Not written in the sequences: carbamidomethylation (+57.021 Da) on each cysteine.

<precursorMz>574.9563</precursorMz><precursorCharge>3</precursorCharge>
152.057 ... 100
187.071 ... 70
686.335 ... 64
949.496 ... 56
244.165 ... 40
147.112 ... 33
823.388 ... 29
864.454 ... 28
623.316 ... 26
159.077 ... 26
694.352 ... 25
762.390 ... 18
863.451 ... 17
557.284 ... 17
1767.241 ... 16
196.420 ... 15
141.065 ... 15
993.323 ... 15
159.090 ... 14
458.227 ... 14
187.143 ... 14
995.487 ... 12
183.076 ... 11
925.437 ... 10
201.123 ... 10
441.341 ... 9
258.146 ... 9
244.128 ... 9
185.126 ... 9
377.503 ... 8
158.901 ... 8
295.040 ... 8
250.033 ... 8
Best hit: KDDVVELTEANFQSK
Confidence: 99%
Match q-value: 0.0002
Peak labels: 147.112 -> y1 | 244.128 -> b2 | 458.227 -> b4 | 557.284 -> b5 | 623.316 -> y5 | 686.335 -> b6 | 694.352 -> y6 | 823.388 -> y7

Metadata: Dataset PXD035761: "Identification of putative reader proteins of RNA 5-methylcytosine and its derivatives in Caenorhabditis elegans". Organism of origin: Caenorhabditis elegans. Conditions of this sample: material: whole worm lysate, RNA bait pulldown; time: gravid adult; medium: NGM plates with E. coli HB101. Protein cleavage by trypsin. Note that the instrument was Q Exactive. Where isotope peaks gave a fragment's charge, it was converted to its singly charged m/z.